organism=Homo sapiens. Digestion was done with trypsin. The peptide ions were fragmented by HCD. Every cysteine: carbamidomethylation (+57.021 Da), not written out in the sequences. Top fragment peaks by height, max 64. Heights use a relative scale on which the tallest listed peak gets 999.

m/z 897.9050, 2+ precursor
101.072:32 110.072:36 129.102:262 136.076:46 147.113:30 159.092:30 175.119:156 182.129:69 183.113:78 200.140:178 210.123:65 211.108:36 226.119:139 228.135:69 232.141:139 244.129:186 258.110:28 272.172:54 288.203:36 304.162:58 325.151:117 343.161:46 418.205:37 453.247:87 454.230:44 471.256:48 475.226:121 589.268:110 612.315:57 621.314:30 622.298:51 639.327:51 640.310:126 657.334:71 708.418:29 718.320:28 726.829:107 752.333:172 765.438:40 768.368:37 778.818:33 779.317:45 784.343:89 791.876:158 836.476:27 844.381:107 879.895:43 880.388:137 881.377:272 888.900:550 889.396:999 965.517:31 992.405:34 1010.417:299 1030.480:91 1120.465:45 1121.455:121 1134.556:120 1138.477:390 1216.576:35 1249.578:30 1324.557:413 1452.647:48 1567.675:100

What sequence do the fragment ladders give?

Given a precursor m/z of 897.9050 and a charge of 2+, the neutral mass equals 1793.795 Da.

y ladder, starting at 19.018 for water plus a proton, read from the C-terminus:
y1 175.119: +156.101 = R
y2 232.141: +57.022 = G
y? 418.205: +186.064 = possibly W, or A + D, or E + G (order not shown)
y? 475.226: +57.021 = G
y? 589.268: +114.042 = N
y? 752.333: +163.065 = Y
y? 881.377: +129.044 = E
y? 1010.417: +129.040 = E
y? 1138.477: +128.060 = Q
y? 1324.557: +186.080 = W
y? 1452.647: +128.090 = K
y? 1567.675: +115.028 = D
Step from the final y ion to the whole peptide (MH+): 227.13 = possibly A + R, or L/I + N, or Q + V (order not shown)

We read the b series from the N-terminus, starting from a proton (1.007):
b2 228.135: +227.128 = possibly A + R, or L/I + N, or Q + V (order not shown)
b3 343.161: +115.026 = D
b4 471.256: +128.095 = K
b5 657.334: +186.078 = W

So far the sequence reads <227.128>DKWQEEYNG<186.064>GR, with masses in place of the unread parts.

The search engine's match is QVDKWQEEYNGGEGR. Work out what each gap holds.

The gap of 227.128 is QV, calculated 227.127.
The gap of 186.064 is GE, calculated 186.064.
Total: 1793.797 Da calculated, 1793.795 Da from the precursor.

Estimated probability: 99%
Marked peaks:
m/z 175.12: y1 +R
m/z 232.14: y2 +G
m/z 418.21: y4 +GE
m/z 475.23: y5 +G
m/z 589.27: y6 +N
m/z 752.33: y7 +Y
m/z 881.38: y8 +E
m/z 1010.42: y9 +E
m/z 1138.48: y10 +Q
m/z 1324.56: y11 +W
m/z 1452.65: y12 +K
m/z 726.83: y12^2
m/z 1567.68: y13 +D
m/z 784.34: y13^2
m/z 228.14: b2 +QV
m/z 343.16: b3 +D
m/z 471.26: b4 +K
m/z 657.33: b5 +W
m/z 992.41: y9-H2O
m/z 1120.47: y10-H2O
m/z 1121.46: y10-NH3
m/z 718.32: y12-NH3^2
m/z 210.12: b2-H2O
m/z 211.11: b2-NH3
m/z 325.15: b3-H2O
m/z 453.25: b4-H2O
m/z 454.23: b4-NH3
m/z 639.33: b5-H2O
m/z 640.31: b5-NH3
m/z 768.37: b6-NH3
m/z 101.07: a1
m/z 200.14: a2
m/z 888.90: precursor-H2O^2
m/z 889.40: precursor-NH3^2
m/z 244.13: internal-DK
m/z 258.11: internal-QE
m/z 136.08: immonium Y
m/z 159.09: immonium W